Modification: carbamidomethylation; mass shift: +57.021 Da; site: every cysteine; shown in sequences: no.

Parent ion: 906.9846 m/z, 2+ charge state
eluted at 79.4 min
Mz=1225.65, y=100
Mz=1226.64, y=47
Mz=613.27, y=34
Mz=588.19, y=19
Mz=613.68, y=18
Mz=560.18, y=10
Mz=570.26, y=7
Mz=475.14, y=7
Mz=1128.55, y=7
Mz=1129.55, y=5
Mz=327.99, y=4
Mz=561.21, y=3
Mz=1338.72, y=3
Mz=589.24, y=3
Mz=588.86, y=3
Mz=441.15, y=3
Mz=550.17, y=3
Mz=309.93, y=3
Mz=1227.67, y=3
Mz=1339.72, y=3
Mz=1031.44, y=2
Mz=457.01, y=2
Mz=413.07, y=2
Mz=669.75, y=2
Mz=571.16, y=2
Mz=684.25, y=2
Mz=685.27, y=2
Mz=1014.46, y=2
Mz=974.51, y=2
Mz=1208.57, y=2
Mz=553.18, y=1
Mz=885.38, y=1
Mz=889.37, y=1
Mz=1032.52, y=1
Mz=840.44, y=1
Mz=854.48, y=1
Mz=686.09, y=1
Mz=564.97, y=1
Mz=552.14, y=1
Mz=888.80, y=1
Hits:
1. FPTEIPPGAPGTQVVFR | 90%
Formula: C85H129N21O23
Calculated mass: 1811.9570 Da
Explained intensity: 80%
Precursor neutral mass: 1811.955 Da
Order not fixed by the main ion series: F1-E4, G8-R17
Explained peaks: 1031.44 y10; 1128.55 y11; 1225.65 y12; 613.27 y12^2; 1338.72 y13; 475.14 b4; 588.19 b5; 327.99 b3-H2O; 457.01 b4-H2O; 570.26 b5-H2O; 560.18 a5; 571.16 b5-H2O+i; 1032.52 y10+i; 1129.55 y11+i; 1226.64 y12+i; 1339.72 y13+i

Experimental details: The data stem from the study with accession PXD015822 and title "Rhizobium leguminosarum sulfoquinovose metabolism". The sample was sourced from Rhizobium cf. leguminosarum. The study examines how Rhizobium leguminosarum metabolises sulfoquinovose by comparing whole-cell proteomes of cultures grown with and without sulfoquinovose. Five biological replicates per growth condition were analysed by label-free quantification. Experimental condition: material: whole cell lysate; treatment: sulfoquinovose. Proteolytic enzyme: trypsin. The measurements used LTQ Orbitrap Elite as the mass spectrometer and CID for fragmentation. Fragments were measured at unit resolution, so match them within 0.5 m/z.